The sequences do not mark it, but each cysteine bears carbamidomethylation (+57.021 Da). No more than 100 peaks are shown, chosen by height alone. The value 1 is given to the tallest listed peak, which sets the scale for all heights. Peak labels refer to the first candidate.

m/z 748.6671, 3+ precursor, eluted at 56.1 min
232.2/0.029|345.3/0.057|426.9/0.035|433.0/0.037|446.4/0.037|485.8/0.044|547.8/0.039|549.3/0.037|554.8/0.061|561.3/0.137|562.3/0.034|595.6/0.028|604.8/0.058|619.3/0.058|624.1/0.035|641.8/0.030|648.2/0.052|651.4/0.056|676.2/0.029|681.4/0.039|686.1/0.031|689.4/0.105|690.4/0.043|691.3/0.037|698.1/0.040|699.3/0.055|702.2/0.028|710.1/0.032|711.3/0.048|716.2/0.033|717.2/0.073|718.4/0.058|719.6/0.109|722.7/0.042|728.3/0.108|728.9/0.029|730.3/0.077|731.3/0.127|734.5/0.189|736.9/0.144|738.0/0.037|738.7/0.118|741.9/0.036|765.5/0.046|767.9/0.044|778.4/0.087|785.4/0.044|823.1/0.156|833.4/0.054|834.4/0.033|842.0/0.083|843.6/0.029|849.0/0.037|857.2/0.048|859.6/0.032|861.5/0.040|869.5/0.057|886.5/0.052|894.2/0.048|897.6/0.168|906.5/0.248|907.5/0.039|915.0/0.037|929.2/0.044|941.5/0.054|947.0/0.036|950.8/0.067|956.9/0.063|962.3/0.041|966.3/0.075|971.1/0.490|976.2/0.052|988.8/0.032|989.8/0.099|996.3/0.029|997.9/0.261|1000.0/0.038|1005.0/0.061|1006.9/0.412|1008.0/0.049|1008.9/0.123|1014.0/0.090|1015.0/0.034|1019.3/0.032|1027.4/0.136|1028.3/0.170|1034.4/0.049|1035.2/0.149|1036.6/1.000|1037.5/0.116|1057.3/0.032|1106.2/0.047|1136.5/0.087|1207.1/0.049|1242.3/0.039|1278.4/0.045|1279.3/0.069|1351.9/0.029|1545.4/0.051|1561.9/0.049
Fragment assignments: 232.2 [y2+ +GR], 446.4 [y4+ +TI], 561.3 [y5+ +D], 689.4 [y6+ +Q], 554.8 [y10++], 619.3 [y11++ +E], 711.3 [y13++ +AL], 842.0 [y15++ +NF], 906.5 [y16++ +E], 971.1 [y17++ +E], 1036.6 [y18++ +M], 676.2 [b5+], 1136.5 [b9+], 778.4 [b13++], 1006.9 [b17++], 1035.2 [b18++ +G], 897.6 [y16-H2O++], 997.9 [b17-H2O++], 1027.4 [y18-H2O++ or b18-NH3++], 690.4 [y6+ M+1]
Ranked matches:
1) (carb)-EMEENFALEAANYQDTIGR, probability 0.90
Calculated monoisotopic mass: 2242.9801 Da | Error: -0.3 ppm | Cleavages seen: 13 of 18 | Protein's organism: Mus musculus | Order not shown by the fragments: A7-L8, A10-Y13, T16-I17

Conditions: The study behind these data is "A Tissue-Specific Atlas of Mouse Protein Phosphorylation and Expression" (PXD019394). The sample is from Mus musculus. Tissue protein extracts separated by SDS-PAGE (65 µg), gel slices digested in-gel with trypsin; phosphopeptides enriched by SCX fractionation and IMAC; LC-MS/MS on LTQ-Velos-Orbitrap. Sample conditions: run type: fraction series; material: testis; extract: phosphopeptides, SCX-IMAC enrichment; fraction: 2. The protease here was trypsin. The method of fragmentation was CID. Expect fragment mass errors of up to 0.5 m/z.